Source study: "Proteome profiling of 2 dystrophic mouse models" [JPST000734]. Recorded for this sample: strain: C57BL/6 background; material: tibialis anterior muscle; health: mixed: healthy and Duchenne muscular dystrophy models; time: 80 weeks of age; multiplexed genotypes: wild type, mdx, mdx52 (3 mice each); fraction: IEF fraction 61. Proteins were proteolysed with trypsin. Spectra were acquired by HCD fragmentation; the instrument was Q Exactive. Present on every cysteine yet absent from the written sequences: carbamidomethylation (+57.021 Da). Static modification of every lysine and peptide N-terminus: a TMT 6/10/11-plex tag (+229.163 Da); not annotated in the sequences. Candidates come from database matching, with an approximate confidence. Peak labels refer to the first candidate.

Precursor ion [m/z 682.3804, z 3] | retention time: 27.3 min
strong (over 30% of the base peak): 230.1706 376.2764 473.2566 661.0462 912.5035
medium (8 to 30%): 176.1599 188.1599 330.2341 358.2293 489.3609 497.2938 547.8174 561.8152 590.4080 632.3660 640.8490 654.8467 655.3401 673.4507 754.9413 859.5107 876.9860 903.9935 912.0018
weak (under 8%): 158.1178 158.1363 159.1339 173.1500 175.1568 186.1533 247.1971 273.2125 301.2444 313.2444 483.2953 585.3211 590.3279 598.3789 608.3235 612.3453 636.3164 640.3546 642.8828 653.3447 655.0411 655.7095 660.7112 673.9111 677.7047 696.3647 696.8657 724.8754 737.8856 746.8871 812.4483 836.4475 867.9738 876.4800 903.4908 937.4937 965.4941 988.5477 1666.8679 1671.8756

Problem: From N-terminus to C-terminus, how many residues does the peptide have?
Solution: Number of residues: 11.

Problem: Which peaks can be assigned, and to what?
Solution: y1 +K = 376.2764, y2 +L = 489.3609, y3 +T = 590.4080, b1 +Q = 358.2293, b2 +D = 473.2566, b3 +Y = 636.3164, b4^2 +K = 497.2938, b5^2 +E = 561.8152, b6^2 +G = 590.3279, b7^2 +E = 654.8467, y4-CH4SO = 673.4507, y6-CH4SO = 859.5107, y7-CH4SO = 988.5477, a1 = 330.2341, a3 = 608.3235, parent-CH4SO^3 = 661.0462, cleaved tag = 230.1706

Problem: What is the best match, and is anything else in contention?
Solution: QDYKEGEM(ox)TLK
ID confidence: 0.99
Other contenders: nothing close

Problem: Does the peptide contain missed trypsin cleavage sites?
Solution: Missed sites: 1, after K4.